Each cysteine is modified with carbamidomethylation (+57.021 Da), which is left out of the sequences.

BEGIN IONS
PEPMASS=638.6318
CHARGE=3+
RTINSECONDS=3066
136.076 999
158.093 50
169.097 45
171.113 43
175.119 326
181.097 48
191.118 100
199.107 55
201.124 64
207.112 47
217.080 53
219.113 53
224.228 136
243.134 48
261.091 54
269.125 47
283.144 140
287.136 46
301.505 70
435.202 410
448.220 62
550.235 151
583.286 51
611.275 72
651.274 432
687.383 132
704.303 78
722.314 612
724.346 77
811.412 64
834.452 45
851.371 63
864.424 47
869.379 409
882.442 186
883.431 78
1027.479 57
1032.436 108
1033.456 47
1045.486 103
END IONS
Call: FDKGYISAYFATDMER
How sure: 0.99
Close rivals: none
PTMs: none | Molecular formula: C87H124N20O27S | Monoisotopic mass: 1912.8665 Da | Precursor mass error: +3.7 ppm | Matched intensity: 81% | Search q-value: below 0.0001 | Neutral mass: 1912.874 Da | Order not shown by the fragments: F1-G4, I6-S7, M14-E15
What each peak is: {"136.076": "imm(Y)", "722.314": "y6+", "651.274": "y5+", "435.202": "y3+", "869.379": "y7+", "175.119": "y1+", "882.442": "b8+", "550.235": "y4+", "1032.436": "y8+", "1045.486": "b9+", "191.118": "int(FA-CO)", "704.303": "y6-H2O+", "611.275": "b5+", "811.412": "b7+", "201.124": "int(IS)", "851.371": "y7-H2O+", "448.220": "b4+", "1027.479": "b9-H2O+", "261.091": "int(ME)", "219.113": "int(FA)", "217.080": "int(TD)", "583.286": "a5+", "158.093": "y1-NH3+", "864.424": "b8-H2O+", "287.136": "y2-NH3+"}

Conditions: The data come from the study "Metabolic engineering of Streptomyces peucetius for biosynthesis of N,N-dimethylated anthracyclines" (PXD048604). The material is from Streptomyces peucetius subsp. caesius. Proteolysis: trypsin. Precursors were fragmented using HCD; instrument: Q Exactive HF.